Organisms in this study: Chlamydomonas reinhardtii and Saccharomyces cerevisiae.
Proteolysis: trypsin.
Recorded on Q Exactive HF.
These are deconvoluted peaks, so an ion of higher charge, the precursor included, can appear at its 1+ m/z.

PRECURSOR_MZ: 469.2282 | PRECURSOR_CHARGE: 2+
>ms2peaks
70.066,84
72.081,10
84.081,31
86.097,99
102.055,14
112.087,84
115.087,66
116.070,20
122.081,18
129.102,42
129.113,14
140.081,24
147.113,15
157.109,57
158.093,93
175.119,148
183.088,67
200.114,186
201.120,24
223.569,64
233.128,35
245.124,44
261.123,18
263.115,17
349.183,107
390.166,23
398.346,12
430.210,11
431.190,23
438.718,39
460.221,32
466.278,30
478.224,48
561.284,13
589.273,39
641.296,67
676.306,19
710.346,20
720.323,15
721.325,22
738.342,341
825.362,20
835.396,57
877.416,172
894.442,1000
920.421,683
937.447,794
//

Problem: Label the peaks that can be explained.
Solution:
P immonium: 70.066
E immonium: 102.055
R-NH3 immonium: 112.087
R immonium: 129.113
y1-H2O: 157.109
y1-NH3: 158.093
y1: 175.119
b1: 200.114
y2-NH3: 245.124
y3: 349.183
internal PYE: 390.166
parent-H2O^2: 460.221
y4: 478.224
b4: 589.273
y5: 641.296
b5: 676.306
y6: 738.342
parent: 937.447

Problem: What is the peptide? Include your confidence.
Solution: [Carbamyl]-RPYESSR [0.85]; alternatively something unlisted [0.15]